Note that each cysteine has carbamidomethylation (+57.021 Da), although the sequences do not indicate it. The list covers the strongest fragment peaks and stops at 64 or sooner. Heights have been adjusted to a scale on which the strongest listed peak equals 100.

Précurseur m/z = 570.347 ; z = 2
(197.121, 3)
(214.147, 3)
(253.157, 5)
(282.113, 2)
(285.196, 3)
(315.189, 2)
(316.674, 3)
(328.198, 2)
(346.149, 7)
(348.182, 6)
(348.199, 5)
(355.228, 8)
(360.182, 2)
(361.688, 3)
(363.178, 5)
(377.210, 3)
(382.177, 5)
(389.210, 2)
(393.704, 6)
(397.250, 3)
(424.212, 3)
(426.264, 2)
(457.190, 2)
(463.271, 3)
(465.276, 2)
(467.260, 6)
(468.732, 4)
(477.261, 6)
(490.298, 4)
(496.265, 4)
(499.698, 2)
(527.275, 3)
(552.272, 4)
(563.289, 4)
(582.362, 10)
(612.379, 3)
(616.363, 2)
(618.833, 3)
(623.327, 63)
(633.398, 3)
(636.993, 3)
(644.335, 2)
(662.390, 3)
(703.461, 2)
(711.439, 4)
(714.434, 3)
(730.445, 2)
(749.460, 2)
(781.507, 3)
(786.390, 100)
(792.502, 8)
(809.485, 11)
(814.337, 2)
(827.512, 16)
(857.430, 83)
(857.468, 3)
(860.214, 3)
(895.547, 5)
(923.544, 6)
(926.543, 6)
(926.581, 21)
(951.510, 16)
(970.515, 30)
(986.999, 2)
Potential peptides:
* NVVLRPLMVV | moderate
Neutral mass: 1138.679 Da
Labelled peaks: 926.581 y8, 827.512 y7, 582.362 b5, 792.502 b7, 923.544 b8, 895.547 a8, 348.199 y3, 714.434 y6, 285.196 a3, 662.390 b6-NH3, 426.264 b4

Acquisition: The proteins had been digested by trypsin.